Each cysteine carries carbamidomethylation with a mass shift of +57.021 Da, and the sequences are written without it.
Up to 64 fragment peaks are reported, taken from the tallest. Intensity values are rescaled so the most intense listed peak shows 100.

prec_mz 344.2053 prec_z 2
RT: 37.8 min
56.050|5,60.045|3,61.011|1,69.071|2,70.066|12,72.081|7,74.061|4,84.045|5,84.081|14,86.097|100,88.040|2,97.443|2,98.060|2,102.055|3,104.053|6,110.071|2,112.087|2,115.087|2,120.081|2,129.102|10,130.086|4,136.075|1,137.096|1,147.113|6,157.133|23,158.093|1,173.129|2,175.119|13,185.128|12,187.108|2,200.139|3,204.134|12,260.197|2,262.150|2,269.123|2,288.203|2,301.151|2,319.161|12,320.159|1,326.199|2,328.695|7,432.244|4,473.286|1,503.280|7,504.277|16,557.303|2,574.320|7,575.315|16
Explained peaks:
147.113 y1
204.134 y2
432.244 y4
503.280 y5
185.128 b2
129.102 y1-18
130.086 y1-17
187.108 y2-17
157.133 a2
72.081 imm V
84.045 imm E-18
84.081 imm K-17
86.097 imm L/I
102.055 imm E
Best hit: ALAVEGK (60%) or another sequence or form (40%)

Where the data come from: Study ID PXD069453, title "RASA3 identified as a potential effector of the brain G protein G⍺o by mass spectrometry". The sample is from Mus musculus. Recorded for this sample: material: whole brain lysate immunoprecipitate; treatment: control IgG IP; extract: gel plug in-gel tryptic digest. Enzymatic digestion was performed using trypsin. Acquired on Q Exactive Plus with HCD.